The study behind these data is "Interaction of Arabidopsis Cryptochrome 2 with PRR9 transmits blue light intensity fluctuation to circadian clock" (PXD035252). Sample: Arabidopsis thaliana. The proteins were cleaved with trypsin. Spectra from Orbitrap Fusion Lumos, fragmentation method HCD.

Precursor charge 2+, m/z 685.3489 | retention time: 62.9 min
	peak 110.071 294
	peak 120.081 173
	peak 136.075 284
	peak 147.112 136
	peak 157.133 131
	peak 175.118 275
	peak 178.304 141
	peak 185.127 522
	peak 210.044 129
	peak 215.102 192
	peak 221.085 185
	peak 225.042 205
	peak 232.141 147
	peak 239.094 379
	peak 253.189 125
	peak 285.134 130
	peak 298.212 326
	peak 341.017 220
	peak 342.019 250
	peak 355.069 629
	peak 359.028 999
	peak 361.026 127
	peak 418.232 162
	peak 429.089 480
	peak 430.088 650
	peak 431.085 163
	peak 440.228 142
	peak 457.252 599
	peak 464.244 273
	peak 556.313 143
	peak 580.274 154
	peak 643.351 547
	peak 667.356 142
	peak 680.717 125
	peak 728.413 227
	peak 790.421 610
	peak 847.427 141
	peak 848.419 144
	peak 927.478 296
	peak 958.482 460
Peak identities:
110.071  imm H
120.081  imm F
175.118  y1
215.102  b2
232.141  y2
440.228  y4-NH3
457.252  y4
464.244  y8²⁺
556.313  y5
580.274  b5
643.351  y6
790.421  y7
927.478  y8
Call: VDVEHFSVPQGR
Confidence: almost certain, 99%
Close rivals: none
Modifications: none | Formula: C60H92N18O19 | Theoretical neutral mass: 1368.6786 Da | Precursor mass error: +3.4 ppm | Cleavages seen: 8 of 11 | Observed mass: 1368.683 Da | Specificity: one end was not made by the enzyme | Order taken from the database: V1-D2, V3-E4, P9-Q10